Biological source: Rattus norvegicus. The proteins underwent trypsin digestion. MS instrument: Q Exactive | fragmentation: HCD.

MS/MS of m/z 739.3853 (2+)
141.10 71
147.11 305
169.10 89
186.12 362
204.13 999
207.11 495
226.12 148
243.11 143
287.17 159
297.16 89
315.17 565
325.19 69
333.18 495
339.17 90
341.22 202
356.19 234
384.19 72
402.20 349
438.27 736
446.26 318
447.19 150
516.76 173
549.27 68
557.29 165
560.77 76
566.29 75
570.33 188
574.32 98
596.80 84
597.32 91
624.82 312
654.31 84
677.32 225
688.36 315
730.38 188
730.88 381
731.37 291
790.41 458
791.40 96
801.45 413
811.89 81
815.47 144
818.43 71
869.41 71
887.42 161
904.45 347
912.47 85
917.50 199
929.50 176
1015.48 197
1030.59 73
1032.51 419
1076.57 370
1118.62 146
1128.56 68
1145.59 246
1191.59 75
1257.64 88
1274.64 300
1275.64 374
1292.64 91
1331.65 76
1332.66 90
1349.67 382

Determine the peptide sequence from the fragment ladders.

Precursor neutral mass is 1476.756 Da (m/z 739.3853, charge state 2+).

y series, C-terminal end first, starting from the mass of water plus a proton (19.018):
y1 147.11: +128.09 = K
y2 204.13: +57.02 = G
y3 333.18: +129.05 = possibly E
y4 446.26: +113.08 = L/I
y5 574.32: +128.06 = Q
y6 688.36: +114.04 = N
y7 801.45: +113.09 = L/I
y8 929.50: +128.05 = Q
y9 1076.57: +147.07 = F
y10 1191.59: +115.02 = D
y11 1292.64: +101.05 = T
y12 1349.67: +57.03 = G
MH+ minus the last y ion: 128.09 = K

b ladder, starting at 1.007 for a proton, read from the N-terminus:
b2 186.12: +185.11 = a gap consistent with G + K
b3 287.17: +101.05 = T
b4 402.20: +115.03 = D
b5 549.27: +147.07 = F
b6 677.32: +128.05 = Q
b7 790.41: +113.09 = L/I
b8 904.45: +114.04 = N
b9 1032.51: +128.06 = Q
b10 1145.59: +113.08 = L/I
b11 1274.64: +129.05 = possibly E
b12 1331.65: +57.01 = G
Last b ion to whole peptide (MH+, less water): 128.10 = K

Together the steps give KGTDFQLNQL[gap 129.05]GK, with each open stretch written as its mass. L is written for L/I.

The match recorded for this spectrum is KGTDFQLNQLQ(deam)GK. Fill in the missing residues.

129.05: Q(deam), 129.043 by calculation
The peptide's calculated mass is 1476.757 Da.

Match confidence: confident
Assignments:
204.13	y2
315.17	y3-H2O
333.18	y3
790.41	b7
1032.51	b9
801.45	y7
1349.67	y12
730.88	p-NH3(2+)
1275.64	b11+i
1076.57	y9
186.12	b2
402.20	b4
904.45	b8
446.26	y4
688.36	y6
147.11	y1
1274.64	b11
1145.59	b10
356.19	internal QLN
677.32	b6
1015.48	b9-NH3
730.38	p-H2O(2+)
929.50	y8
516.76	b9(2+)
557.29	y5-NH3
887.42	b8-NH3
287.17	b3
243.11	internal NQ
574.32	y5
1292.64	y11
1332.66	b12+i
339.17	b6(2+)
169.10	b2-NH3
912.47	y8-NH3
1331.65	b12
1191.59	y10
384.19	b4-H2O
1128.56	b10-NH3
549.27	b5